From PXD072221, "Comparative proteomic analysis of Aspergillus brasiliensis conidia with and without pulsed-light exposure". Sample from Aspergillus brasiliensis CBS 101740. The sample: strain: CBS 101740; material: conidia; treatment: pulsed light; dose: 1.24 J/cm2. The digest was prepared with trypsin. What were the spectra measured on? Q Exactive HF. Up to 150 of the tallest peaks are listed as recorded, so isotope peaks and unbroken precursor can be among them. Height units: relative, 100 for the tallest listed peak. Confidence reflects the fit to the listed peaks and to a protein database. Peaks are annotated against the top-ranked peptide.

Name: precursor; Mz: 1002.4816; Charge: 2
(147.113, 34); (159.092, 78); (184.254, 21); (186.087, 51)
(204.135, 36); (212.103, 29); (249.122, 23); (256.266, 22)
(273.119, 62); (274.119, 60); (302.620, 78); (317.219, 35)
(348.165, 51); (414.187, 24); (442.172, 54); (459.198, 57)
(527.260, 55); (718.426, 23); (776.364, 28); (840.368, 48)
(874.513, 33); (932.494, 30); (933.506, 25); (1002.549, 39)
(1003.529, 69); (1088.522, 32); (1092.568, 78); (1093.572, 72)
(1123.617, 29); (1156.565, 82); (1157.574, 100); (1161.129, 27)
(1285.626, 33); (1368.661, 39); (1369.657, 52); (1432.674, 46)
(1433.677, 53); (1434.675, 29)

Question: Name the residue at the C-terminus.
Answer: K, lysine.

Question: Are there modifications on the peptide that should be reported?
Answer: Yes. Modification(s): oxidation on M12.

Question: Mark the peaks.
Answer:
| m/z | ion |
|---|---|
| 147.113 | y1+ +K |
| 204.135 | y2+ +G |
| 317.219 | y3+ +I |
| 1156.565 | y10+ |
| 1285.626 | y11+ +E |
| 1432.674 | y12+ +F |
| 274.119 | b2+ +WS |
| 459.198 | b4+ +GQ |
| 1092.568 | y10-CH4SO+ |
| 442.172 | b4-NH3+ |
| 273.119 | internal SGQ |
| 159.092 | imm(W) |
| 1093.572 | y10-CH4SO+ isotope |
| 1157.574 | y10+ isotope |
| 1433.677 | y12+ isotope |
| 1434.675 | y12+ 2nd isotope |

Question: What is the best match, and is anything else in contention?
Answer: WSGQIFEPVDYM[+15.9949]AFIGK - 99%

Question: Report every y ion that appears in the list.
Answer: y1, y2, y3, y10, y11 and y12.

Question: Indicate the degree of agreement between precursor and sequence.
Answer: Theoretical m/z = 1002.4822, thus error = -0.6 ppm.

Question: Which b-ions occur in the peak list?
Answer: b2 and b4.